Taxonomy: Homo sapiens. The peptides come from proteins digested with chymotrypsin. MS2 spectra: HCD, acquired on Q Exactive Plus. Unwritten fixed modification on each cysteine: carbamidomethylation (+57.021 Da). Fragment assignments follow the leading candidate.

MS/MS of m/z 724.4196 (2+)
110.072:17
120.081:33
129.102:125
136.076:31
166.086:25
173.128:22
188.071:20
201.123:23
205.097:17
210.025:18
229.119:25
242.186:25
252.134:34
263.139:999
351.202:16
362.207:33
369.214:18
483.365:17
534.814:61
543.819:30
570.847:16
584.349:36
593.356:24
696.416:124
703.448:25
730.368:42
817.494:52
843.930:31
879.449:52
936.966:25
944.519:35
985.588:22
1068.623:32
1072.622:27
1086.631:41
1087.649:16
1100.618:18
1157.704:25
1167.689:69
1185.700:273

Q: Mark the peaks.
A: immonium F 120.081; immonium Y 136.076; y1 166.086; int. TV-CO 173.128; int. TV 201.123; b2 242.186; y2 263.139; y3 362.207; int. PATV 369.214; b4 483.365; b10-H2O++ 534.814; b10++ 543.819; b11-H2O++ 584.349; b11++ 593.356; b6 703.448; b7 817.494; b9 985.588; b10-H2O 1068.623; b10 1086.631; a11 1157.704; b11-H2O 1167.689; b11 1185.700

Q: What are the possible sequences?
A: IKKIGYNPATVPF
Certainty: 99%

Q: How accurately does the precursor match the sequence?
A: Error in ppm: +0.8 (calculated m/z 724.4190).